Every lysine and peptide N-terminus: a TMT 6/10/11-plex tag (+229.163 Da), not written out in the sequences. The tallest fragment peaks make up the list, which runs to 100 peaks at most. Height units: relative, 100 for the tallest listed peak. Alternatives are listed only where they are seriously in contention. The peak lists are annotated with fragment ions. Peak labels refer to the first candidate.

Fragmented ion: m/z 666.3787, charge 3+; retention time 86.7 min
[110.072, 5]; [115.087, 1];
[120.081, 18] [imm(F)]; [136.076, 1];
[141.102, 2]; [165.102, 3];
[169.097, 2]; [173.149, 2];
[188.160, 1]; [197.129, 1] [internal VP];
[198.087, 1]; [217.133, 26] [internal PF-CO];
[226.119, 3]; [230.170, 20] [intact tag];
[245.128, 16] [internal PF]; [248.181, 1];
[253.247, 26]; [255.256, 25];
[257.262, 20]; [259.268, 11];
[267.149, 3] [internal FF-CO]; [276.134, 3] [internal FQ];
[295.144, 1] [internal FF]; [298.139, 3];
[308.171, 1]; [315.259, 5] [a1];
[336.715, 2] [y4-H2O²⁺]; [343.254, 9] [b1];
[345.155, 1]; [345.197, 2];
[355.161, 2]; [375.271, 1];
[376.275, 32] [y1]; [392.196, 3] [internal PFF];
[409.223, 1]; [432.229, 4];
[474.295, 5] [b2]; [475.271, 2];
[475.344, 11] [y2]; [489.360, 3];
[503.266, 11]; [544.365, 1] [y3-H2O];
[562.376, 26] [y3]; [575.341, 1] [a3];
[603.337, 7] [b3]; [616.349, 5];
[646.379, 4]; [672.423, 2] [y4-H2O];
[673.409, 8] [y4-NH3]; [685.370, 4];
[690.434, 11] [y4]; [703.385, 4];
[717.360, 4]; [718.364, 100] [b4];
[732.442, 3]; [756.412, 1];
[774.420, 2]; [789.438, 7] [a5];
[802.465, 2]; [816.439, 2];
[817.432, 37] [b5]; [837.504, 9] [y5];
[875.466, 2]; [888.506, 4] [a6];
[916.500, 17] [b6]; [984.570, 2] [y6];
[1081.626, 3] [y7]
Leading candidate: LMEDVVPFFQSVK (secure)
Molecular formula: C88[13C]8H151N17[15N]2O24S
Theoretical neutral mass: 1996.1109 Da
Precursor mass error: +1.7 ppm
Share of listed intensity explained: 70%
Bond coverage: 12 of 12
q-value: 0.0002
Protein match: UDP-arabinopyranose mutase (KIW84_033450, A0A9D5B3S8)
Measured neutral mass: 1996.114 Da
Stretches of unproven order: none

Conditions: The analysed material came from Lathyrus oleraceus subsp. oleraceus. Sample conditions: material: seed protein isolate. Digested with trypsin. The experiment used Q Exactive as its mass spectrometer.